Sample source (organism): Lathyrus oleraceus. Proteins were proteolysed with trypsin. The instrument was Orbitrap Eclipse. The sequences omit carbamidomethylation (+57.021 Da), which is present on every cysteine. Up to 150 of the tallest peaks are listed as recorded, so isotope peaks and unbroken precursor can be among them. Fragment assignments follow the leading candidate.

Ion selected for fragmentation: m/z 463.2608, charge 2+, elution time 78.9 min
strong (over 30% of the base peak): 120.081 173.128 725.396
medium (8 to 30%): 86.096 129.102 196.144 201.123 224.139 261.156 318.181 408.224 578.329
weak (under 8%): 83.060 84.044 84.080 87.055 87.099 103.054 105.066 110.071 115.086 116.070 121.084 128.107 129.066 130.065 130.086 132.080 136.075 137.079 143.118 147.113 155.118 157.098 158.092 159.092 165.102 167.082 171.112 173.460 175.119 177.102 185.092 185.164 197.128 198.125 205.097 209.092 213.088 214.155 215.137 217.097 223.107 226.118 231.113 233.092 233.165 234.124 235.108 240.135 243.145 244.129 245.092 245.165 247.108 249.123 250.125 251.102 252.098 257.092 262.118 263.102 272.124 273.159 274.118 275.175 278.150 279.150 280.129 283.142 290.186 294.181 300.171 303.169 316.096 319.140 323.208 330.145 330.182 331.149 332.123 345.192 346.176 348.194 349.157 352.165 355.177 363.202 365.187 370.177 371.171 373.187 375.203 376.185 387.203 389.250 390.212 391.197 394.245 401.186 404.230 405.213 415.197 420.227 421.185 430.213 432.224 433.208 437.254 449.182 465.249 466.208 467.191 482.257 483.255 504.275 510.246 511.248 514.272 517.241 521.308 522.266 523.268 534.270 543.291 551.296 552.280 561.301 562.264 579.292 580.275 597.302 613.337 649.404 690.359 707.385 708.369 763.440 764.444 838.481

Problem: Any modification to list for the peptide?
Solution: Modifications to report: none.

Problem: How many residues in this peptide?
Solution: The peptide has 8 residues.

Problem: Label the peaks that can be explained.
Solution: 84.080 is K-NH3 immonium, 86.096 is L/I immonium, 87.055 is N immonium, 87.099 is L/I immonium 13C, 120.081 is F immonium, 121.084 is F immonium 13C, 129.102 is y1-H2O, 130.086 is y1-NH3, 143.118 is internal GI-CO, 147.113 is y1, 171.112 is internal GI, 173.128 is a2, 177.102 is internal FG-CO, 201.123 is b2, 205.097 is internal FG, 234.124 is internal FN-CO, 243.145 is y2-H2O, 244.129 is y2-NH3, 261.156 is y2, 262.118 is internal FN, 318.181 is internal IFG, 330.182 is b3-H2O, 348.194 is b3, 363.202 is y6²⁺, 375.203 is internal IFN, 387.203 is b4-H2O, 390.212 is y3-H2O, 391.197 is y3-NH3, 405.213 is b4, 408.224 is y3, 432.224 is internal GIFN, 465.249 is internal FGIF, 521.308 is y4, 561.301 is y5-NH3, 578.329 is y5, 708.369 is y6-NH3, 725.396 is y6, 838.481 is y7

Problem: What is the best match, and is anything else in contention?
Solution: SIFGIFNK [0.99]

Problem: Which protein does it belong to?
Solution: Uroporphyrin-III C-methyltransferase (KIW84_071672, A0A9D4VL64, Pisum sativum), residues 365 to 372; it is shared, with other genes numbering 3.

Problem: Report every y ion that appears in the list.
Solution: y1, y2, y3, y4, y5, y6 and y7.

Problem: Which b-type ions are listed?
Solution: b2, b3 and b4.